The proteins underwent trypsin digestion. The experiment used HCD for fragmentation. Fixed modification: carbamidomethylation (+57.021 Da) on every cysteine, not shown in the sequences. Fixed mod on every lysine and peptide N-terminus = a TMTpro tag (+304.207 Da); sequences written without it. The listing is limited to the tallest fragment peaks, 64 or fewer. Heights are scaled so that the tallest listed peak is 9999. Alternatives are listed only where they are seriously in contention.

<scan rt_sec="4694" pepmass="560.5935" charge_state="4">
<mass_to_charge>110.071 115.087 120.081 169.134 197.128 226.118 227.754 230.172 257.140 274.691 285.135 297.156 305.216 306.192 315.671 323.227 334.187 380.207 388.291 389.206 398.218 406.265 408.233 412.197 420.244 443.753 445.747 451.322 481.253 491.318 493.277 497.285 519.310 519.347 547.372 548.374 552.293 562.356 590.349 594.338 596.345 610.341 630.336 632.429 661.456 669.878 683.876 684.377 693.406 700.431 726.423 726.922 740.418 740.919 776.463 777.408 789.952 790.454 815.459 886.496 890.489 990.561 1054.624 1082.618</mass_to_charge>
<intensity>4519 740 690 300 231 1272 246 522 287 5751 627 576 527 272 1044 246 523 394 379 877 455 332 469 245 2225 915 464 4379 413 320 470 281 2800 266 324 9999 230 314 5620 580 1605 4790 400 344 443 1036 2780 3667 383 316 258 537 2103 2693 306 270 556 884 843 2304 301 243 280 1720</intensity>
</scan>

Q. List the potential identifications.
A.
- DVAPQAPVHFLVIPK, probability 99%

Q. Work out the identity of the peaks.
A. imm. H at 110.071; imm. F at 120.081; PV-CO internal at 169.134; PV internal at 197.128; PQ internal at 226.118; HF-CO internal at 257.140; y2 2+ at 274.691; HF internal at 285.135; APQ internal at 297.156; tag ion at 305.216; PVH internal at 334.187; HFL internal at 398.218; b1 at 420.244; y1 at 451.322; PVHF internal at 481.253; a2 at 491.318; PQAPV internal at 493.277; VHFL internal at 497.285; b2 at 519.310; y2 at 548.374; a3 at 562.356; b3 at 590.349; PVHFL internal at 594.338; b9 2+ at 610.341; PQAPVH internal at 630.336; y3 at 661.456; b10 2+ at 683.876; b10 2+ iso1 at 684.377; PVHFLV internal at 693.406; b11 2+ at 740.418; b11 2+ iso1 at 740.919; b12 2+ at 789.952; b12 2+ iso1 at 790.454; b5 at 815.459; b6 at 886.496; a8 at 1054.624; b8 at 1082.618

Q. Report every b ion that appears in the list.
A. b1, b2, b3, b5, b6, b8, b9, b10, b11 and b12.